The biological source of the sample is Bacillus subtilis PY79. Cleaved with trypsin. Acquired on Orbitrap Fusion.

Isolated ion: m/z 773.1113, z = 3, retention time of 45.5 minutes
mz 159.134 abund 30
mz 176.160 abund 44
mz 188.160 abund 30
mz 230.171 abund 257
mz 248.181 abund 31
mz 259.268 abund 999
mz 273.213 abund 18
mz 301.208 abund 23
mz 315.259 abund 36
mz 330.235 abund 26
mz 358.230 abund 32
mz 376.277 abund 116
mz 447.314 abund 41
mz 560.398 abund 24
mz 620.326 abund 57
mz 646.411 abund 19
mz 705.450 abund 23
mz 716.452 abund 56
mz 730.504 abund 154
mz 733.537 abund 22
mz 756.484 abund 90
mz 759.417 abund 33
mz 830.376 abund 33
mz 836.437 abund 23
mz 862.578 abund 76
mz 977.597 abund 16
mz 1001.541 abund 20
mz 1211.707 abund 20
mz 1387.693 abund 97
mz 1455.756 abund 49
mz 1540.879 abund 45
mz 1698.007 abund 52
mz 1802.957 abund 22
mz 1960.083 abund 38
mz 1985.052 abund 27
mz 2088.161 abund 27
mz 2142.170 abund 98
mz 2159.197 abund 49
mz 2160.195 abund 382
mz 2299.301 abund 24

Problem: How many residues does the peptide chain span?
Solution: 11 amino acid residues.

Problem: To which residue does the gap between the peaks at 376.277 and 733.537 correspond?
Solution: The spacing of 357.260 matches lysine (K) with a TMT 6/10/11-plex tag, whose residue mass is 357.258.

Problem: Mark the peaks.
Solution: 376.277 -> y1; 733.537 -> y2; 862.578 -> y3; 1211.707 -> y6; 1698.007 -> y8; 358.230 -> b1; 620.326 -> b3; 1455.756 -> b8; 330.235 -> a1; 230.171 -> tag ion

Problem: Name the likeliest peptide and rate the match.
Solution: [+229.1629]-QFDK[+229.1629]ESFDEK[+229.1629]K[+229.1629] [99%]

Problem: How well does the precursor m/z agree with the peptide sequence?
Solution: Computed m/z 773.1118, giving -0.7 ppm error.

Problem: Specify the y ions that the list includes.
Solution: y1, y2, y3, y6 and y8.

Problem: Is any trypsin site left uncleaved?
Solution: The count is 2, after K4 and K10.